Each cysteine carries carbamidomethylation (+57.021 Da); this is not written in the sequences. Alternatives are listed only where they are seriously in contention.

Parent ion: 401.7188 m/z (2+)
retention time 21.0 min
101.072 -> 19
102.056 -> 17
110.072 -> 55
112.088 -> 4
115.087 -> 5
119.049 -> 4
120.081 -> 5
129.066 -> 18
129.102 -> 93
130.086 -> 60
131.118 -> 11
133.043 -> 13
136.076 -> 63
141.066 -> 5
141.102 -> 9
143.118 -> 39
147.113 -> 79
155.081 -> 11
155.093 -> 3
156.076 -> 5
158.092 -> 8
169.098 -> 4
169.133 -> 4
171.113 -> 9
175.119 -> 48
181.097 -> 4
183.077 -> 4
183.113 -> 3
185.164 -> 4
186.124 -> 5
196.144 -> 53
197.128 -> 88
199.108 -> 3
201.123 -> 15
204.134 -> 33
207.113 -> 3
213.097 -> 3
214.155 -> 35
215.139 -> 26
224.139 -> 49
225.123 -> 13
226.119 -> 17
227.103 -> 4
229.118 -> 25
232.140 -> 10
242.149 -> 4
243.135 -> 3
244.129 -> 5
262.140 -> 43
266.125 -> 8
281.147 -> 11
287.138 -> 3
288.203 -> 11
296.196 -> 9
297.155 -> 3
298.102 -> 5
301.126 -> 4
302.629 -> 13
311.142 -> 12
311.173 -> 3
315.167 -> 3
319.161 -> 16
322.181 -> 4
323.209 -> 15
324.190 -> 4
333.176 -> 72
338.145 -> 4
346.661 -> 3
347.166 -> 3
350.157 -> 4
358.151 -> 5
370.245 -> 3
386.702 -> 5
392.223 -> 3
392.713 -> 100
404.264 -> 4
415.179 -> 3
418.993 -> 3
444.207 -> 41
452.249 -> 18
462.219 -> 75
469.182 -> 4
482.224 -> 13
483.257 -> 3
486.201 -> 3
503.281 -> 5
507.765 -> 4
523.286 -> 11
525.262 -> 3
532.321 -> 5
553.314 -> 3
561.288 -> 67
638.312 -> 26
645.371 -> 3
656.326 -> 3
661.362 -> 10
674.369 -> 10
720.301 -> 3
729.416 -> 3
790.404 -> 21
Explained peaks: 147.113 [y1] | 262.140 [y2] | 333.176 [y3] | 462.219 [y4] | 561.288 [y5] | 281.147 [y5++] | 674.369 [y6] | 242.149 [b2] | 656.326 [b6] | 129.102 [y1-H2O] | 130.086 [y1-NH3] | 244.129 [y2-H2O] | 315.167 [y3-H2O] | 444.207 [y4-H2O] | 224.139 [b2-H2O] | 225.123 [b2-NH3] | 323.209 [b3-H2O] | 324.190 [b3-NH3] | 452.249 [b4-H2O] | 523.286 [b5-H2O] | 638.312 [b6-H2O] | 101.072 [a1] | 214.155 [a2] | 392.713 [precursor-H2O++] | 201.123 [internal VE-CO] | 229.118 [internal VE] | 102.056 [immonium E]
Putative peptide: QLVEADK
P(correct): 99%
Other contenders: none
Precursor mass error: -0.2 ppm | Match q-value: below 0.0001 | Measured neutral mass: 801.423 Da | Stretches of unproven order: none

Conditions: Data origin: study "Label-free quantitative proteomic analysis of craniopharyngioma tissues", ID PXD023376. The sample was taken from Homo sapiens. Digestion: trypsin. Peptides were fragmented with HCD and the spectra were recorded on Q Exactive Plus.